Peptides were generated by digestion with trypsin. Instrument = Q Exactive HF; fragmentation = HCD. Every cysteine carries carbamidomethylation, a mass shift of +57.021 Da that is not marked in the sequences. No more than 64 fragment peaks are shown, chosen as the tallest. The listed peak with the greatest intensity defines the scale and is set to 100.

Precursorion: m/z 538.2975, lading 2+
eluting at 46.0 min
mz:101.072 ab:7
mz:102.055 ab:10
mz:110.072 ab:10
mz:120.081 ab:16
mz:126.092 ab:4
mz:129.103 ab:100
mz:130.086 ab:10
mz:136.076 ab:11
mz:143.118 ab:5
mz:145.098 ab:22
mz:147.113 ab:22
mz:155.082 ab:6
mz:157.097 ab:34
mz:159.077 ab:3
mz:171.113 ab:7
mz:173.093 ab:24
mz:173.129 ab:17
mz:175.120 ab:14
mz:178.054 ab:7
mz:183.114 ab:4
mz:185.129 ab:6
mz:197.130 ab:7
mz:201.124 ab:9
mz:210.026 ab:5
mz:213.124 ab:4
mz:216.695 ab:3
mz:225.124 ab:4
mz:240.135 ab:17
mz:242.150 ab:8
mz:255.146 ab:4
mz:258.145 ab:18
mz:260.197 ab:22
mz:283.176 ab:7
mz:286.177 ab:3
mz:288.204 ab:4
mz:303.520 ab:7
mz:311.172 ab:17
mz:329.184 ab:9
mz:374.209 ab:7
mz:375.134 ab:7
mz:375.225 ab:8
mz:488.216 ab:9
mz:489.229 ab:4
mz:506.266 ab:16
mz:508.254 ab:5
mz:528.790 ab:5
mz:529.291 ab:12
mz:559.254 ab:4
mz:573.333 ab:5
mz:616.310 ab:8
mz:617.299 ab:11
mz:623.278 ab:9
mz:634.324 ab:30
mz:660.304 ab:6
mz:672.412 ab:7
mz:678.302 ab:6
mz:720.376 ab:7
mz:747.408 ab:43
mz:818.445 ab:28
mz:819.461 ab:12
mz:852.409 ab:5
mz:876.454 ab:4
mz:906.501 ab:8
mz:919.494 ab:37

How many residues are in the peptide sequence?
Peptide length = 10 residues.

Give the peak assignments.
  147.113 y1
  260.197 y2
  375.225 y3
  506.266 y4
  634.324 y5
  747.408 y6
  374.209 y6++
  818.445 y7
  919.494 y8
  157.097 b2
  258.145 b3
  329.184 b4
  130.086 y1-NH3
  616.310 y5-H2O
  617.299 y5-NH3
  240.135 b3-H2O
  311.172 b4-H2O
  129.103 a2
  529.291 p-H2O++
  145.098 internal TA-CO
  155.082 internal TA-H2O
  173.093 internal TA
  173.129 internal VT-CO
  183.114 internal VT-H2O
  185.129 internal AI
  201.124 internal VT
  242.150 internal IQ
  286.177 internal TAI
  375.134 internal QMD
  488.216 internal IQMD
  101.072 Q immonium

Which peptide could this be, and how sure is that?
{"GVTAIQMDIK": 0.99}